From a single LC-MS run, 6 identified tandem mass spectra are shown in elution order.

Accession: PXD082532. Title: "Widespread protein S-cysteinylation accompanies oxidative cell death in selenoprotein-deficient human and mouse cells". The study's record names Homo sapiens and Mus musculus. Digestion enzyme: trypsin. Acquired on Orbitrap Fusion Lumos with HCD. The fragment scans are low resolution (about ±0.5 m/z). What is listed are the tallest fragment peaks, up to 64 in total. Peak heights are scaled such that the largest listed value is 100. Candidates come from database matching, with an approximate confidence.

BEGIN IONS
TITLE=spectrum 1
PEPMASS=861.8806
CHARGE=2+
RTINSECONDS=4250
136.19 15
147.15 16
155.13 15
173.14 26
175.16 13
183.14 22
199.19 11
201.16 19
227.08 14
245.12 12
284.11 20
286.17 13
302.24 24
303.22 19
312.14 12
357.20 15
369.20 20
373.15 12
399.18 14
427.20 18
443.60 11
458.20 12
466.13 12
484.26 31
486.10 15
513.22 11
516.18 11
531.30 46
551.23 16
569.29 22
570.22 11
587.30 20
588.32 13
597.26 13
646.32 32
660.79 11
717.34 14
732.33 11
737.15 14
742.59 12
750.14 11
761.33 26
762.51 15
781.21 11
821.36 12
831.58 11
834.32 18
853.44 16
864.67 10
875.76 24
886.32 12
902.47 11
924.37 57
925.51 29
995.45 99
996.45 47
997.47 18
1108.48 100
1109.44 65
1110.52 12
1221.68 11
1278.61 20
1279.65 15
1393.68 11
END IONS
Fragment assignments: y1 +K 147.15; y3 +GV 303.22; y4 +C[+125.0477] 531.30; y5 +D 646.32; y6 +D 761.33; y7 +Y 924.37; y8 +A 995.45; y9 +I 1108.48; y10 +I 1221.68; y11 +G 1278.61; y12 +D 1393.68; b2 +EA 201.16; y3-NH3 286.17; y4-H2O 513.22; b2-H2O 183.14; b3-H2O 312.14; b4-H2O 427.20; b5-H2O 484.26; b6-H2O 597.26; a2 173.14; a3 302.24; a6 587.30; Imm-Y 136.19; y6 13C 762.51; y7 13C 925.51; y8 13C 996.45; y9 13C 1109.44; y11 13C 1279.65
Proposed peptides:
1) EAEDGIIAYDDC[+125.0477]GVK (0.99)
Chemical formula: C73H111N17O29S
Calculated monoisotopic mass: 1721.7454 Da
Bond coverage: 12 of 14
Residues the ladder does not order: E1-A2, G13-V14

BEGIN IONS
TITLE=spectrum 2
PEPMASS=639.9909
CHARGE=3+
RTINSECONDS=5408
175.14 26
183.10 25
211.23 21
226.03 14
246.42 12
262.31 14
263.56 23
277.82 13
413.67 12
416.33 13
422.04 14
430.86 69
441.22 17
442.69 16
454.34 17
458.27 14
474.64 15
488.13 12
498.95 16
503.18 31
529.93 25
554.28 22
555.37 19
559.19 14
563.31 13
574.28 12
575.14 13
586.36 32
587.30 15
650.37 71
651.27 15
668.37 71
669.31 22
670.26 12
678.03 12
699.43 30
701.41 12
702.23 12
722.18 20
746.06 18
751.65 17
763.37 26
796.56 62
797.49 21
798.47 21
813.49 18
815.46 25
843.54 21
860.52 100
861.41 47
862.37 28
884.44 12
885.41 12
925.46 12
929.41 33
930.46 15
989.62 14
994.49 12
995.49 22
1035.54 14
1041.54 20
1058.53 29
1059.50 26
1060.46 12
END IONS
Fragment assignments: y1 +R 175.14; y3 +LQ 416.33; y4 +M[+15.9949] 563.31; y5 +S 650.37; y6 +L 763.37; y7 +P 860.52; y7++ 430.86; y8 +E 989.62; b2 +IP 211.23; b5 +M[+15.9949]PV 554.28; b6 +N 668.37; b7 +F 815.46; b8 +N 929.41; b9 +E 1058.53; b9++ 529.93; y5 13C 651.27; b6 13C 669.31; y7 13C 861.41; b8 13C 930.46
Proposed peptides:
1) IPM[+15.9949]PVNFNEPLSM[+15.9949]LQR (0.99)
Chemical formula: C84H136N22O25S2
Calculated monoisotopic mass: 1916.9488 Da
Bond coverage: 11 of 15
Residues the ladder does not order: I1-P2, M3-V5, L14-Q15

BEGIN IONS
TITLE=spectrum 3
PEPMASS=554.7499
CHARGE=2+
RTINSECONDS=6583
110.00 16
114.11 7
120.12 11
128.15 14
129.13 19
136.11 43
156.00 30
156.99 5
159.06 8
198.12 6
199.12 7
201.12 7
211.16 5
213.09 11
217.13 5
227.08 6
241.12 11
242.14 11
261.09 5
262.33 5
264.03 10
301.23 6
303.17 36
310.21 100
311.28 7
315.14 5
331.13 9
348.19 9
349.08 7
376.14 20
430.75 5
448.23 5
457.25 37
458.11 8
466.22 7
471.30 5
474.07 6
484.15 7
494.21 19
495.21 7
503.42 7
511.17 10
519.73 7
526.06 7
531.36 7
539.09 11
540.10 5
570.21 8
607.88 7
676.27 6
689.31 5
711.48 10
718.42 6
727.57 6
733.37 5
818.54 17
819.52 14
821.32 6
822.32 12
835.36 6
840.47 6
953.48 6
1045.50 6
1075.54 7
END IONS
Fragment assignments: y1 +H 156.00; y2 +G 213.09; y3 +P 310.21; y4 +F 457.25; y5 +L 570.21; y6 +Y 733.37; b2 +C[+125.0477]F 376.14; b3 +Y 539.09; b7 953.48; a1 201.12; a2 348.19; a3 511.17; Imm-H 110.00; Imm-F 120.12; Imm-Y 136.11; y4 13C 458.11; b3 13C 540.10
Proposed peptides:
1) C[+125.0477]FYLFPGH (0.99)
Chemical formula: C55H69N11O12S
Calculated monoisotopic mass: 1107.4848 Da
Bond coverage: 6 of 7
Protein: Caspase-1 (CASP1, P29466)
Species: Homo sapiens
Residues the ladder does not order: C1-F2

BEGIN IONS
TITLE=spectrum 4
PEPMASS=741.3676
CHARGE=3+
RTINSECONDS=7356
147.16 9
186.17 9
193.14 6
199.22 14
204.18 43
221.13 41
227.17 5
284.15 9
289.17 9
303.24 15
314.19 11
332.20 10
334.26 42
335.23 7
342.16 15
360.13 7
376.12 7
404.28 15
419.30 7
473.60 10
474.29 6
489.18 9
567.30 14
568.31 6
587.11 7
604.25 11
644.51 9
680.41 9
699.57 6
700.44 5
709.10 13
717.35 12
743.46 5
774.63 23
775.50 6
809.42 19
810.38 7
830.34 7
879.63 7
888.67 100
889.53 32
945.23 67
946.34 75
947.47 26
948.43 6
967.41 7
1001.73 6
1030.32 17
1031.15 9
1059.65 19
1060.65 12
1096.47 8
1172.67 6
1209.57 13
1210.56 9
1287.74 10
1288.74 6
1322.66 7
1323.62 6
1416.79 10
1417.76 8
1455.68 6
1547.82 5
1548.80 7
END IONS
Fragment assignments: y1 +K 147.16; y2 +G 204.18; y3 +V 303.24; y4 +T 404.28; y5 +Y 567.30; y5++ 284.15; y6 +I 680.41; y7 +E 809.42; y8 +H 946.34; y9 +I 1059.65; y10 +L 1172.67; y10++ 587.11; y11 +D 1287.74; y11++ 644.51; y12 +E 1416.79; y12++ 709.10; y13 +M 1547.82; y13++ 774.63; y14++ +C[+125.0477] 888.67; y15++ +I 945.23; y16++ +I 1001.73; y17++ +G 1030.32; b2 +YG 221.13; b3 +I 334.26; y2-H2O 186.17; y14-H2O++ 879.63; a2 193.14; a4 419.30; y5 13C 568.31; y7 13C 810.38; y8 13C 947.47; y9 13C 1060.65; y11 13C 1288.74; y12 13C 1417.76
Proposed peptides:
1) YGIIC[+125.0477]MEDLIHEIYTVGK (0.99)
Chemical formula: C101H156N22O30S2
Calculated monoisotopic mass: 2221.0799 Da
Bond coverage: 17 of 17
Protein: Large ribosomal subunit protein uL30 (RPL7, P18124)
Species: Homo sapiens
Residues the ladder does not order: none

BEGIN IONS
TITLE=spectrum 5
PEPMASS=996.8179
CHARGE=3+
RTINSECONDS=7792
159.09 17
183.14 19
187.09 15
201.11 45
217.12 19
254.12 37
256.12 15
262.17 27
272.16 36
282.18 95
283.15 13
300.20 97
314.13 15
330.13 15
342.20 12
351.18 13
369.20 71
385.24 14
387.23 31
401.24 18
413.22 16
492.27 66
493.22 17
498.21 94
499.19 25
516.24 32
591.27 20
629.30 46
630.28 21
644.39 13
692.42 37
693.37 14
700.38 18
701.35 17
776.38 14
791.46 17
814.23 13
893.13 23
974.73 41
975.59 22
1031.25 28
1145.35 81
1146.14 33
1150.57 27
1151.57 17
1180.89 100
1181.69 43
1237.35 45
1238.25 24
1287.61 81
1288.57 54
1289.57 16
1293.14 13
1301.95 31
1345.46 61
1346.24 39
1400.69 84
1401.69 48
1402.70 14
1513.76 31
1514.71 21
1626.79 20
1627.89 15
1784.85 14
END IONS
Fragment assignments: y2 +DK 262.17; y4 +TE 492.27; y5 +V 591.27; y6 +T 692.42; y7 +V 791.46; y10 +DDE 1150.57; y11 +H 1287.61; y12 +L 1400.69; y13 +I 1513.76; y14 +L 1626.79; y14++ 814.23; y16 +SA 1784.85; y16++ 893.13; y17++ +Y 974.73; y18++ +I 1031.25; y19++ +C[+125.0477] 1145.35; y20++ +A 1180.89; y21++ +L 1237.35; y22++ +E 1301.95; y23++ +S 1345.46; b2 +[+42.0106]-AS 201.11; b3 +V 300.20; b4 +S 387.23; b5 +E 516.24; b6 +L 629.30; b7 +A 700.38; b2-H2O 183.14; b3-H2O 282.18; b4-H2O 369.20; b5-H2O 498.21; a3 272.16; y4 13C 493.22; b5-H2O 13C 499.19; b6 13C 630.28; y6 13C 693.37; y10 13C 1151.57; y11 13C 1288.57; y12 13C 1401.69; y13 13C 1514.71; y14 13C 1627.89
Proposed peptides:
1) [+42.0106]-ASVSELAC[+125.0477]IYSALILHDDEVTVTEDK (0.99)
Chemical formula: C130H206N30O48S
Calculated monoisotopic mass: 2987.4322 Da
Bond coverage: 19 of 25
Residues the ladder does not order: A1-S2, S11-A12, D17-E19, T23-E24, D25-K26

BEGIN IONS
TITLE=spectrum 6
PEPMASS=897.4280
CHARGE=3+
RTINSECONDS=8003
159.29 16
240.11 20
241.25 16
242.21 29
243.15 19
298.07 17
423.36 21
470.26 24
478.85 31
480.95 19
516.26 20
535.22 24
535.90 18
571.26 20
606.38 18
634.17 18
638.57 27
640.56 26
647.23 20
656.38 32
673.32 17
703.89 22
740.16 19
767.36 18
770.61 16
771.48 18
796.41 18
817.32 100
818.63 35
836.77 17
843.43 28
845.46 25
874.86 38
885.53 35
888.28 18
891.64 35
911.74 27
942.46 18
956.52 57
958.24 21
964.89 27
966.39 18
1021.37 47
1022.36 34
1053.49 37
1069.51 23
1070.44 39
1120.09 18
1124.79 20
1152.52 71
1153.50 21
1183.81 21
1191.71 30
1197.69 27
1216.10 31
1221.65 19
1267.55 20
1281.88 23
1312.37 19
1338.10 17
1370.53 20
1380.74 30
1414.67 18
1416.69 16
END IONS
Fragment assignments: y6 817.32; y8 +GF 1021.37; y9 +M 1152.52; y11 +VE 1380.74; b8 843.43; b9 +I 956.52; b9++ 478.85; b10 +I 1069.51; b11 +Q 1197.69; y4-H2O 571.26; parent-H2O+++ 891.64; y8 13C 1022.36; y9 13C 1153.50
Proposed peptides:
1) APMLDESVIIQLVEMGFPMDAC[+125.0477]R (0.90)
Chemical formula: C117H188N28O36S4
Calculated monoisotopic mass: 2689.2624 Da
Bond coverage: 8 of 22
Residues the ladder does not order: A1-V8, V13-E14, G16-F17, P18-R23